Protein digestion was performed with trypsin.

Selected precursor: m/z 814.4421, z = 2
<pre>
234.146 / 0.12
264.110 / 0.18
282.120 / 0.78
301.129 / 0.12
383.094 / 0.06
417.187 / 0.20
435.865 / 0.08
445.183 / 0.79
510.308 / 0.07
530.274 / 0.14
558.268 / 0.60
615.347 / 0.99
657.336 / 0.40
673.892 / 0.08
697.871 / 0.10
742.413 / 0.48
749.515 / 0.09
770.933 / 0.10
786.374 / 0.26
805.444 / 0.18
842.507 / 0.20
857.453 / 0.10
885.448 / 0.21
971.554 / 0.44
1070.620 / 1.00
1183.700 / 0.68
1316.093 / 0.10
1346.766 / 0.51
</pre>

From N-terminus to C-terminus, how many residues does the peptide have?
Peptide length = 15 residues.

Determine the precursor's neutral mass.
1626.870 Da, calculated as (m/z − 1.00728) × 2.

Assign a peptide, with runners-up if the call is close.
SGHYIVEVKPQGVSK (very high)

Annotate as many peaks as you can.
| m/z | ion |
|---|---|
| 234.146 | y2 |
| 264.110 | b3-H2O |
| 282.120 | b3 |
| 301.129 | internal-HY |
| 417.187 | a4 |
| 445.183 | b4 |
| 530.274 | a5 |
| 558.268 | b5 |
| 615.347 | y6 |
| 657.336 | b6 |
| 673.892 | y12 2+ |
| 697.871 | b13 2+ |
| 742.413 | y13 2+ |
| 770.933 | y14 2+ |
| 786.374 | b7 |
| 805.444 | precursor-H2O 2+ |
| 842.507 | y8 |
| 857.453 | a8 |
| 885.448 | b8 |
| 971.554 | y9 |
| 1070.620 | y10 |
| 1183.700 | y11 |
| 1346.766 | y12 |

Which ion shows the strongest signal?
The annotation at m/z 1070.620 is y10, which stands for the last 10 residues (VEVKPQGVSK), charge 1+.

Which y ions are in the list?
y2, y6, y8, y9, y10, y11, y12, y13 and y14.

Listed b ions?
b3, b4, b5, b6, b7, b8 and b13.

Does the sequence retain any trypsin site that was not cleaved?
No missed sites.